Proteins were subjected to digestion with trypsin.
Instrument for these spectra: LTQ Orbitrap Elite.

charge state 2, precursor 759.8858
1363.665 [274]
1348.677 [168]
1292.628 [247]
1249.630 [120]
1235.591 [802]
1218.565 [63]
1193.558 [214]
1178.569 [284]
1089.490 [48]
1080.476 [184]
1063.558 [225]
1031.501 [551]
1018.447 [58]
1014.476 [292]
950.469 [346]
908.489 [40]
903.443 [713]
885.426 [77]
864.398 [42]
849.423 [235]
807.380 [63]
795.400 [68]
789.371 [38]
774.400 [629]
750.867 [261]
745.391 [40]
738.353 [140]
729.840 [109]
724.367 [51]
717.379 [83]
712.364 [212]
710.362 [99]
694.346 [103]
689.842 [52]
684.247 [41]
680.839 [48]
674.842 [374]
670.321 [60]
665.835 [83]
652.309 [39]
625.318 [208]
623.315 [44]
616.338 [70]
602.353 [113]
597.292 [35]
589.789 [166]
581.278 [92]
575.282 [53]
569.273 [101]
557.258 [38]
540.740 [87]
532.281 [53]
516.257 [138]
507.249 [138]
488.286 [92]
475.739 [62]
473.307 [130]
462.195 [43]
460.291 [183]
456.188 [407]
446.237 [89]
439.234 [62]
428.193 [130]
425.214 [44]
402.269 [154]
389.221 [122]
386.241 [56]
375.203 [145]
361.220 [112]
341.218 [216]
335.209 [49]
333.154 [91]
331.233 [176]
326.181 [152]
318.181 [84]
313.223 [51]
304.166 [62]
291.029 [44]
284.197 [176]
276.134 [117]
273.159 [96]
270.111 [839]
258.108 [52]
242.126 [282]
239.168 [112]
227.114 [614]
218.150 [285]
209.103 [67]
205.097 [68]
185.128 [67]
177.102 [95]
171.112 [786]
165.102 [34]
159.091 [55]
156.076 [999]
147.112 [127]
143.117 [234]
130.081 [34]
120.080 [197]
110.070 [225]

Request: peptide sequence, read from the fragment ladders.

With m/z 759.8858 and charge 2+, the precursor has a neutral mass of 1517.757 Da.

y-ion series, C-terminus onward, starting at 19.018 (water plus a proton):
y1 147.112: +128.094 = K
y2 218.150: +71.038 = A
y3 331.233: +113.083 = L/I
y4 402.269: +71.036 = A
y5 473.307: +71.038 = A
y6 602.353: +129.046 = E
y7 717.379: +115.026 = D
y8 774.400: +57.021 = G
y9 903.443: +129.043 = E
y10 1031.501: +128.058 = Q
y11 1178.569: +147.068 = F
y12 1235.591: +57.022 = G
y13 1348.677: +113.086 = L/I
Last y ion to whole peptide (MH+): 170.09 = tentatively A + V, or G + L/I, order unknown

For the b series, read from the N-terminus and start from a proton (1.007):
b2 171.112: +170.105 = tentatively A + V, or G + L/I, order unknown
b3 284.197: +113.085 = L/I
b4 341.218: +57.021 = G
b5 488.286: +147.068 = F
b7 745.391: +257.105 = tentatively A + W, or E + Q, order unknown

Partial sequence: [170.105 Da]LGFQEGDEAALAK. Any L could be I.

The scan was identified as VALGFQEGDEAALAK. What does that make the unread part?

VA weighs 170.106, for the gap of 170.105.
The peptide's calculated mass is 1517.773 Da.

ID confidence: highly likely
Marked peaks:
120.080 immonium F
143.117 a2
147.112 y1
171.112 b2
177.102 internal GF-CO
185.128 internal AL
205.097 internal GF
218.150 y2
258.108 internal QE
276.134 internal FQ
284.197 b3
313.223 y3-H2O
318.181 internal LGF
331.233 y3
333.154 internal GFQ
341.218 b4
389.221 internal ALGF
402.269 y4
446.237 internal LGFQ
460.291 a5
462.195 internal GFQE
473.307 y5
488.286 b5
507.249 y10-H2O++
516.257 y10++
581.278 y11-NH3++
589.789 y11++
602.353 y6
665.835 y13-H2O++
674.842 y13++
710.362 y14++
717.379 y7
745.391 b7
774.400 y8
885.426 y9-H2O
903.443 y9
1014.476 y10-NH3
1031.501 y10
1178.569 y11
1218.565 y12-NH3
1235.591 y12
1348.677 y13